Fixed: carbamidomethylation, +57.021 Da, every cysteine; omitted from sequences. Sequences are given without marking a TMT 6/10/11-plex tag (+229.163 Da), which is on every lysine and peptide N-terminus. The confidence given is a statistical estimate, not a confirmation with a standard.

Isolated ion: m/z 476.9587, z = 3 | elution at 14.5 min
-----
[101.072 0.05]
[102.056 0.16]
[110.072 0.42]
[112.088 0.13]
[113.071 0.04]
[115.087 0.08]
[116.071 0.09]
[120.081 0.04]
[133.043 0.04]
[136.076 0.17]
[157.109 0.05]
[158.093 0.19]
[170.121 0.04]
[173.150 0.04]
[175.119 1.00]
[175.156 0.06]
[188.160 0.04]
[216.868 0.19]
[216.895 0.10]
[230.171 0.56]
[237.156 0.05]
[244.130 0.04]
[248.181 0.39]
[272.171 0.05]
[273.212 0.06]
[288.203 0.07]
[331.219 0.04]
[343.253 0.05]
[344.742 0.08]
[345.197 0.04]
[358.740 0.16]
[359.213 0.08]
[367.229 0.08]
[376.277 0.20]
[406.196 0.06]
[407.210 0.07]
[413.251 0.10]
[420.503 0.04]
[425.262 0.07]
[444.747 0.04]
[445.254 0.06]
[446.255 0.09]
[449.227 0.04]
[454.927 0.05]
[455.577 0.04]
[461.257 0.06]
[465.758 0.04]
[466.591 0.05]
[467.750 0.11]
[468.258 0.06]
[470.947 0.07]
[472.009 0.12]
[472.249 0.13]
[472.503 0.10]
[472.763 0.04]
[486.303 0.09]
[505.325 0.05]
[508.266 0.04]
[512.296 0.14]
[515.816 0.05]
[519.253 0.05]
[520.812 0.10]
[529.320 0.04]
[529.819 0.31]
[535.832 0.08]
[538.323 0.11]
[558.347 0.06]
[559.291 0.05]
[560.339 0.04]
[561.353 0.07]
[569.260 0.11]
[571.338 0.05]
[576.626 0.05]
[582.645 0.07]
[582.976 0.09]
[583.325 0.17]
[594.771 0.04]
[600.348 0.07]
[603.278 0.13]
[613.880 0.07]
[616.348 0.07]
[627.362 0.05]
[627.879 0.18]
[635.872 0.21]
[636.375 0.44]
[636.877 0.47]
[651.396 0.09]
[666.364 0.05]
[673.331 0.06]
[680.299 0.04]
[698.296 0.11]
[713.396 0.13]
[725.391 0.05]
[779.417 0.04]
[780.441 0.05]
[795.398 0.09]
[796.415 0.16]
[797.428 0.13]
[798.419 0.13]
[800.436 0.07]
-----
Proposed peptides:
1) EKPASSPVR [0.98]
Mods: only the fixed ones; Chemical formula: C57[13C]8H111N15[15N]2O18; Precursor error: +2.8 ppm; Matched intensity: 30%; Backbone bonds with an ion: 6 of 8; From protein: MAP kinase-activating death domain protein (Madd, O08873)
Marked peaks: {"175.119": "y1", "616.348": "y6", "713.396": "y7", "535.832": "y8++", "359.213": "b1", "358.740": "b2++", "486.303": "b5++", "529.819": "b6++", "627.879": "b8++", "157.109": "y1-H2O", "158.093": "y1-NH3", "520.812": "b6-H2O++", "331.219": "a1", "102.056": "imm E", "112.088": "imm R-NH3", "230.171": "cleaved tag"}

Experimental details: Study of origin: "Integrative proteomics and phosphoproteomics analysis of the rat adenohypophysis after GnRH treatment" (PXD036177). Source organism: Rattus norvegicus. Recorded for this sample: material: adenohypophysis; multiplexed conditions: negative control and GnRH (gonadorelin) treated. Digestion enzyme: trypsin. Fragmentation: HCD; instrument: Q Exactive HF.